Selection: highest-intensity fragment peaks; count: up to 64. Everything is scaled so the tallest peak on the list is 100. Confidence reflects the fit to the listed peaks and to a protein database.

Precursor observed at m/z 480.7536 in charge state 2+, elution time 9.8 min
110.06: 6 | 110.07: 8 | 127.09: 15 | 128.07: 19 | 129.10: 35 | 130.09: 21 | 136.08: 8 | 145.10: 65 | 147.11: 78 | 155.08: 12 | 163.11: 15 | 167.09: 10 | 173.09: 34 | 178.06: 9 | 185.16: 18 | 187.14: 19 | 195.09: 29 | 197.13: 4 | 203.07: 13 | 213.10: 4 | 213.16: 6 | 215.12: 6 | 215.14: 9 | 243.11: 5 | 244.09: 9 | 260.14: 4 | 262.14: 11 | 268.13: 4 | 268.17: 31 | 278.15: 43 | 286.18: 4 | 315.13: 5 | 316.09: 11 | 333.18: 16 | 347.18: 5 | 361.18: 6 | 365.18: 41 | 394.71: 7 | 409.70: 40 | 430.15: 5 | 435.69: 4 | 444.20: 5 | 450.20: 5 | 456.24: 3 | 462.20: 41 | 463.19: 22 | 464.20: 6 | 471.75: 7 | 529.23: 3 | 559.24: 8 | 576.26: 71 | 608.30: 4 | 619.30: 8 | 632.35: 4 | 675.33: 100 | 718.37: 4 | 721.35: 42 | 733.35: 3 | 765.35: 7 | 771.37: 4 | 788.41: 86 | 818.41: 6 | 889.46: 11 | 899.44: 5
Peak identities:
ion	m/z
y1	147.11
y2	262.14
y3	333.18
y5	576.26
y6	675.33
y7	788.41
y7^2	394.71
y8	889.46
b2	173.09
b3	286.18
y1-H2O	129.10
y1-NH3	130.09
y5-NH3	559.24
b2-H2O	155.08
b3-H2O	268.17
a2	145.10
precursor-H2O^2	471.75
int LV-CO	185.16
int TL-CO	187.14
int TL-H2O	197.13
int LV	213.16
int TL	215.14
int NE	244.09
int NEA	315.13
int NEAD	430.15
int LVNE	456.24
Interpretation: ATLVNEADK [firm]
Molecular formula: C40H69N11O16
Cleavages seen: 7 of 8
From protein: Aminopeptidase N (Anpep, P15684)
Position in protein: 818-826

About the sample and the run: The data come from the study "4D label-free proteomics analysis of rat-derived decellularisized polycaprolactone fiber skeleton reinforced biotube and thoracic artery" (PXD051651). Sample: Rattus norvegicus. Decellularized scaffolds trypsin-digested; peptides separated on EASY-nLC 1000 nano-UHPLC, NSI ionization, analysed label-free (4D) on Orbitrap Exploris 480. Conditions of this sample: material: decellularized polycaprolactone fiber reinforced biotube. For digestion, trypsin was used. The method of fragmentation was HCD.